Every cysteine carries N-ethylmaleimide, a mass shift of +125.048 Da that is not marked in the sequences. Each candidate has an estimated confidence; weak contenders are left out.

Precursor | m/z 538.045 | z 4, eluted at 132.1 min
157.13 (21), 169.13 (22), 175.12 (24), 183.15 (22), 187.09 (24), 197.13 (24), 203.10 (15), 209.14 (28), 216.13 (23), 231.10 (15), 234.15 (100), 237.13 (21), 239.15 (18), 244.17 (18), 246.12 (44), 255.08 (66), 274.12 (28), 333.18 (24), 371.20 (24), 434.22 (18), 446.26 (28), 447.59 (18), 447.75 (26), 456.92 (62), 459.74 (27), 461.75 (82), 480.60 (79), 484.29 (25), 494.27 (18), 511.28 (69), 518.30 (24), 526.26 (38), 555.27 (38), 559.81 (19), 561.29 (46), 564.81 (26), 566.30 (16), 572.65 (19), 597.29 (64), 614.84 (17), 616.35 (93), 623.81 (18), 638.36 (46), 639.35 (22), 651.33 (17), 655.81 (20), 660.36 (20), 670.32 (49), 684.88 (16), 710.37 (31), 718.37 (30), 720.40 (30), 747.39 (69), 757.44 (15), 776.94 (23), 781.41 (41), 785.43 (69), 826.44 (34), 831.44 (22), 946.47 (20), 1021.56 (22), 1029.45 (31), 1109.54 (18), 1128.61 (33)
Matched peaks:
234.15	y(2)
434.22	y(4)
597.29	y(5)
710.37	y(6)
781.41	y(7)
459.74	y(8)^2+
1128.61	y(10)
564.81	y(10)^2+
638.36	b(6)
785.43	b(7)
461.75	b(8)^2+
1021.56	b(9)
511.28	b(9)^2+
559.81	b(10)^2+
616.35	b(11)^2+
684.88	b(12)^2+
456.92	b(12)^3+
720.40	b(13)^2+
480.60	b(13)^3+
776.94	b(14)^2+
518.30	b(14)^3+
572.65	b(15)^3+
639.35	b(17)^3+
216.13	y(2)-H2O
239.15	b(2)-NH3
757.44	a(7)
169.13	internal VP-CO
197.13	internal VP
209.14	internal HV-CO
237.13	internal HV
Matches:
* VRPGEVFHVPLHAIYAESK, probability 99%
Molecular formula: C100H153N27O26 | Monoisotopic mass: 2148.1480 Da | Matched intensity: 55% | Cleavages seen: 11 of 18 | Protein's organism: Drosophila melanogaster | Neutral mass: 2148.151 Da

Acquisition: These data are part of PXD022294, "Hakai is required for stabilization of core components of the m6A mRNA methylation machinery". Species sampled: Drosophila melanogaster. Cleaved with trypsin. Fragmentation: HCD; instrument: Q Exactive Plus.